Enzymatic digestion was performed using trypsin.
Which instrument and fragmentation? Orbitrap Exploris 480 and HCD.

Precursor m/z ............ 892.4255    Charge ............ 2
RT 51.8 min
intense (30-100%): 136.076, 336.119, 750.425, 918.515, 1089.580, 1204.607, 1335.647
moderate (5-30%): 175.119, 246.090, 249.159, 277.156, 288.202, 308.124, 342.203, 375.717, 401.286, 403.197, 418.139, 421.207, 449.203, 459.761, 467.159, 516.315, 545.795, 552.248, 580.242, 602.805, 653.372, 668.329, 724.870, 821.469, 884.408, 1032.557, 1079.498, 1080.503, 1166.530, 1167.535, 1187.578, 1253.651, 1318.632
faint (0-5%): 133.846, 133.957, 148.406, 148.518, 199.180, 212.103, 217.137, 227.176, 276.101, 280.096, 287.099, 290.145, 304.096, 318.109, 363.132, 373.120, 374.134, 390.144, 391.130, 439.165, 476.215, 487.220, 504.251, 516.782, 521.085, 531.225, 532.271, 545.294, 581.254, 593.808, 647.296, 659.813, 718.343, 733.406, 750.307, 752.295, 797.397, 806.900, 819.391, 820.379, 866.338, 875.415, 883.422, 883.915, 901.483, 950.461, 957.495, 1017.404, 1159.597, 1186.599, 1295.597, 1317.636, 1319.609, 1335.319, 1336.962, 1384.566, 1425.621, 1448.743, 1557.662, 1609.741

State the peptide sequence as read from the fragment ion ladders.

Precursor: m/z 892.4255; charge: 2+; neutral mass: 1782.836 Da.

The y series goes from the C-terminus, and its starting value is water plus a proton (19.018):
y1 175.119: +156.101 = R
y2 288.202: +113.083 = L/I
y3 401.286: +113.084 = L/I
y4 516.315: +115.029 = D
y5 653.372: +137.057 = H
y6 750.425: +97.053 = P
y7 821.469: +71.044 = A
y8 918.515: +97.046 = P
y9 1032.557: +114.042 = N
y10 1089.580: +57.023 = G
y11 1204.607: +115.027 = D
y12 1335.647: +131.040 = M
y13 1448.743: +113.096 = L/I
Remaining mass between the last y ion and MH+: 335.10 = a gap of unknown composition

b fragments, read from the N-terminus, starting with one proton (1.007):
b(n) 336.119: +335.112 = a gap of unknown composition
b(n) 449.203: +113.084 = L/I
b(n) 580.242: +131.039 = M
b(n) 752.295: +172.053 = maybe D + G; order not shown
b(n) 866.338: +114.043 = N
b(n) 1609.741: +743.403 = a gap of unknown composition
Subtracting water and the last b ion from MH+: 156.09 = R

Reading, N- to C-terminus: [335.112]LMDGNPAPHDLLR (unresolved stretches are given as masses). Any L could be I.

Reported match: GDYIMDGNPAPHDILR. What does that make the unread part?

- GDY: calculated 335.112, observed 335.112
Total: 1782.836 Da calculated, 1782.836 Da from the precursor.

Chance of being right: 99%
Annotation: immonium Y at 136.076; y1 at 175.119; internal IL-CO at 199.180; internal NP at 212.103; internal IL at 227.176; internal YI-CO at 249.159; internal YI at 277.156; internal DGN at 287.099; y2 at 288.202; internal MDG at 304.096; a3 at 308.124; b3-H2O at 318.109; b3 at 336.119; internal DIL at 342.203; y3 at 401.286; internal MDGN at 418.139; a4 at 421.207; b4 at 449.203; y8^2 at 459.761; y4 at 516.315; y9^2 at 516.782; y10^2 at 545.294; y10^2+i at 545.795; a5 at 552.248; b5 at 580.242; y11-H2O^2 at 593.808; y11^2 at 602.805; y5 at 653.372; y12-NH3^2 at 659.813; y12^2 at 668.329; y13^2 at 724.870; y6-NH3 at 733.406; y6 at 750.425; b7 at 752.295; y14-H2O^2 at 797.397; y7 at 821.469; b8 at 866.338; precursor-H2O^2 at 883.422; precursor-NH3^2 at 883.915; y8-NH3 at 901.483; y8 at 918.515; b10-NH3 at 1017.404; y9 at 1032.557; y10 at 1089.580; y11-H2O at 1186.599; y11-NH3 at 1187.578; y11 at 1204.607; y12-H2O at 1317.636; y12-NH3 at 1318.632; y12 at 1335.647; y13 at 1448.743; b15 at 1609.741